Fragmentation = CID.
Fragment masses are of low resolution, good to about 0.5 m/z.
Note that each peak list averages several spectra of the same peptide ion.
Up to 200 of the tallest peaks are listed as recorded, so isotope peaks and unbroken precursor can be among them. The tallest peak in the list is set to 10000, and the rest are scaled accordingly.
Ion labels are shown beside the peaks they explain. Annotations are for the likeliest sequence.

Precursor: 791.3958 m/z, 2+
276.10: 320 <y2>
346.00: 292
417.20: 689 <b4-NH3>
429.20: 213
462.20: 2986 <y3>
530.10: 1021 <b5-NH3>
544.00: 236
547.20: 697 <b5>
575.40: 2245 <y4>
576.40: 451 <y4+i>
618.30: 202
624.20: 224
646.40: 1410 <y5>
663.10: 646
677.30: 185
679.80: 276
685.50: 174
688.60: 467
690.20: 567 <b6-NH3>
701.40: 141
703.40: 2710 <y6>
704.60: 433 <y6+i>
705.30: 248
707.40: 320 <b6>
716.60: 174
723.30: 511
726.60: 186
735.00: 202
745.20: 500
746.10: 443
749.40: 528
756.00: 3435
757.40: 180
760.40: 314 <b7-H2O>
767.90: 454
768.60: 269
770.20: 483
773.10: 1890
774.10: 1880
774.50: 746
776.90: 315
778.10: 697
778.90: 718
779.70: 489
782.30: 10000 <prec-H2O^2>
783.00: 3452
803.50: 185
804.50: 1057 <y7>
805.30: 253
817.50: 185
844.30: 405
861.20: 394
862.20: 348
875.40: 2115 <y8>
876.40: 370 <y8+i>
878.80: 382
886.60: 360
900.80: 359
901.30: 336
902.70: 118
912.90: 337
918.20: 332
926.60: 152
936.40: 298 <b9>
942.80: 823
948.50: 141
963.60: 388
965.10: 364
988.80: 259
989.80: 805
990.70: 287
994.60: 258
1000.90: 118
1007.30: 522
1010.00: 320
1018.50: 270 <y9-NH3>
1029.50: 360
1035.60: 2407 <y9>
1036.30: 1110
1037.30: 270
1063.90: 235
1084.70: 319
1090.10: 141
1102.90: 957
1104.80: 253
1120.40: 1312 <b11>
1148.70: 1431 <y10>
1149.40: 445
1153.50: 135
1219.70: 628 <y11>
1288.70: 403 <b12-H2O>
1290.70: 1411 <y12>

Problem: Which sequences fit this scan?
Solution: QYAALC[+57.0215]ATGAIWTR
Conf.: 0.99